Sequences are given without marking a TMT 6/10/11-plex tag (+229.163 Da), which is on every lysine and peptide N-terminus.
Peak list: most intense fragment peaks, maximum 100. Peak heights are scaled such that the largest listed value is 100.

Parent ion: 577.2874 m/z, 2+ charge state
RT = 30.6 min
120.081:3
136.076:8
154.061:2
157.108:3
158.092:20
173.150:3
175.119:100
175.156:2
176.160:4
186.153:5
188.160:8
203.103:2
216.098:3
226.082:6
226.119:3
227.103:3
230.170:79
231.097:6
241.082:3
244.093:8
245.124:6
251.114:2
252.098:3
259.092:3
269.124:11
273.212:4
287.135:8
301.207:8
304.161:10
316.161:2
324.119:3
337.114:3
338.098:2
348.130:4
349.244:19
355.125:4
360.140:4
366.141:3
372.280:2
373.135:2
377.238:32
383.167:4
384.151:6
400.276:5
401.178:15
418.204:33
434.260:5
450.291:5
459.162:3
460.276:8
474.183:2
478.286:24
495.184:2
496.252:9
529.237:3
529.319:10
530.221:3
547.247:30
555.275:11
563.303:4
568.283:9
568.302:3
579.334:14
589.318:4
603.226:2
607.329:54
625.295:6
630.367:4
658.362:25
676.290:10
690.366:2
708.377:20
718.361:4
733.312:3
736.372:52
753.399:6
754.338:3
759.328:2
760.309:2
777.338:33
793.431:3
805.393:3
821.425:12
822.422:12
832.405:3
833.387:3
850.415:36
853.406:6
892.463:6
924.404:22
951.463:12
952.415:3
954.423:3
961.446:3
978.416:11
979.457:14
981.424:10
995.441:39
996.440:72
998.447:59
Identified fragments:
175.119  y1
304.161  y2
418.204  y3
547.247  y4
676.290  y5
777.338  y6
377.238  b1
478.286  b2
607.329  b3
736.372  b4
850.415  b5
979.457  b6
157.108  y1-H2O
158.092  y1-NH3
287.135  y2-NH3
401.178  y3-NH3
529.237  y4-H2O
530.221  y4-NH3
759.328  y6-H2O
760.309  y6-NH3
460.276  b2-H2O
589.318  b3-H2O
718.361  b4-H2O
832.405  b5-H2O
833.387  b5-NH3
961.446  b6-H2O
349.244  a1
450.291  a2
579.334  a3
708.377  a4
822.422  a5
951.463  a6
568.283  p-H2O^2
203.103  int. TE-CO
216.098  int. EN-CO
226.082  int. EN-H2O
231.097  int. TE
241.082  int. EE-H2O
244.093  int. EN
259.092  int. EE
355.125  int. EEN-H2O
360.140  int. TEE
373.135  int. EEN
474.183  int. TEEN
120.081  imm(F)
230.170  cleaved tag
Candidate sequences:
  FTEENER [almost certain, 99%]
Monoisotopic mass: 1152.5614 Da; Precursor error: -1.0 ppm; Bond coverage: 6 of 6; Protein match: Vesicular acetylcholine transporter (VAChT, O17444); Species: Drosophila melanogaster; Precursor neutral mass: 1152.560 Da
Looks chimeric with: AVEEYASR (2+, m/z 577.31): b2 400.276, y4 496.252, b3 529.319, y5 625.295, b4 658.362, y6 754.338, b5 821.425, y7 853.406, b6 892.463

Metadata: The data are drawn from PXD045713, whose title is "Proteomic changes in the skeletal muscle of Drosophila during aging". Taxonomy: Drosophila melanogaster. Recorded for this sample: run type: fraction series; strain: w1118; material: thorax (skeletal muscle), male; mixed conditions: age 1 week and 8 weeks; fraction: 1. Proteolysis: trypsin. Data were collected with HCD fragmentation on Orbitrap Fusion.